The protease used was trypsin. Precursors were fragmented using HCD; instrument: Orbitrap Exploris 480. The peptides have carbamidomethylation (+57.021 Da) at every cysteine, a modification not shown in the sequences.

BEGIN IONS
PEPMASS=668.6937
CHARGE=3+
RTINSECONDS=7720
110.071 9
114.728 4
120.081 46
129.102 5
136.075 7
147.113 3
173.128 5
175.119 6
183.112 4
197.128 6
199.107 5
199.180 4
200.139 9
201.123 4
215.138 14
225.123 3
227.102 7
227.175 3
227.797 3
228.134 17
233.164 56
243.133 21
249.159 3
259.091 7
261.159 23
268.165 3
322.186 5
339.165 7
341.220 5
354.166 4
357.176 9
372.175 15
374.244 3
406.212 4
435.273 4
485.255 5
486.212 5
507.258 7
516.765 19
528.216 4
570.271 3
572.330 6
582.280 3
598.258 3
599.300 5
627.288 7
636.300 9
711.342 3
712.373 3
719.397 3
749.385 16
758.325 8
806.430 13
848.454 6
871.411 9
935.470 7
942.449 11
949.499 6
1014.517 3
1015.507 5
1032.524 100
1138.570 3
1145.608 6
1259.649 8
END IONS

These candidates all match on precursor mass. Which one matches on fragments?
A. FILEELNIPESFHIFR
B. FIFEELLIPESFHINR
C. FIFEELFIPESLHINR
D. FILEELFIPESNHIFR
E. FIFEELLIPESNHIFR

The answer is A.

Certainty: 0.99
Ions assigned: 110.071 (H immonium), 120.081 (F immonium), 175.119 (y(1)), 199.107 (int PE-CO), 199.180 (int IL-CO), 200.139 (int LN-CO), 215.138 (int LE-CO), 225.123 (int LE-H2O), 227.102 (int PE), 227.175 (int IL), 228.134 (int LN), 233.164 (a(2)), 243.133 (int LE), 259.091 (int EE), 261.159 (b(2)), 322.186 (y(2)), 339.165 (int ELN-H2O), 341.220 (int LNI), 354.166 (int LEE-H2O), 357.176 (int ELN), 372.175 (int LEE), 374.244 (b(3)), 435.273 (y(3)), 516.765 (y(8)^2+), 572.330 (y(4)), 598.258 (int PESFH), 711.342 (int PESFHI), 719.397 (y(5)), 806.430 (y(6)), 935.470 (y(7)), 1014.517 (y(8)-H2O), 1015.507 (y(8)-NH3), 1032.524 (y(8)), 1145.608 (y(9)), 1259.649 (y(10))